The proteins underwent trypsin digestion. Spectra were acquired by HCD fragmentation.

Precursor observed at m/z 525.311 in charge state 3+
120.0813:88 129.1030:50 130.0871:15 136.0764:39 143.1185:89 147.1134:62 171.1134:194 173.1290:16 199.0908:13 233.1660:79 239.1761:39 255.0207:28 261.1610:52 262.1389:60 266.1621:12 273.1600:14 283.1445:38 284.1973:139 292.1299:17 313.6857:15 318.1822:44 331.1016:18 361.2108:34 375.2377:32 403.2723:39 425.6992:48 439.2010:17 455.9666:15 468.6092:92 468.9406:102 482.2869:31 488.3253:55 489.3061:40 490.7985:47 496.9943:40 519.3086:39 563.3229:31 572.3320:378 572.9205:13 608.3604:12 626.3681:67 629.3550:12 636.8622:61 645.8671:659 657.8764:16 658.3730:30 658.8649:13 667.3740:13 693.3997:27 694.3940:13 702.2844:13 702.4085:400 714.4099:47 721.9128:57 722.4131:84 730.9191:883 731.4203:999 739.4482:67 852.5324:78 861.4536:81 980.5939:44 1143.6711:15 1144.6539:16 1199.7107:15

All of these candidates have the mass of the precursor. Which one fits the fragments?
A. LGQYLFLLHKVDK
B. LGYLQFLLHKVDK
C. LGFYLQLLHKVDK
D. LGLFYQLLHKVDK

D, peptide LGLFYQLLHKVDK. The b and y ion matches total 12 for A, 12 for B, 15 for C and 17 for D.

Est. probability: 0.99
Fragment annotation: 120.0813 = immonium F, 129.1030 = y1-H2O, 130.0871 = y1-NH3, 136.0764 = immonium Y, 143.1185 = a2, 147.1134 = y1, 171.1134 = b2, 233.1660 = LF-CO internal, 261.1610 = LF internal, 262.1389 = y2, 266.1621 = HK internal, 284.1973 = b3, 292.1299 = YQ internal, 313.6857 = y5^2+, 318.1822 = GLF internal, 361.2108 = y3, 439.2010 = FYQ internal, 468.6092 = y11^3+, 468.9406 = y11^3+ iso1, 482.2869 = y8-NH3^2+, 489.3061 = y4, 490.7985 = y8^2+, 519.3086 = prec-H2O^3+, 563.3229 = y9-H2O^2+, 572.3320 = y9^2+, 626.3681 = y5, 636.8622 = y10-H2O^2+, 645.8671 = y10^2+, 693.3997 = y11-H2O^2+, 702.4085 = y11^2+, 714.4099 = b12^2+, 721.9128 = y12-H2O^2+, 722.4131 = y12-H2O^2+ iso1, 730.9191 = y12^2+, 731.4203 = y12^2+ iso1, 739.4482 = y6, 852.5324 = y7, 980.5939 = y8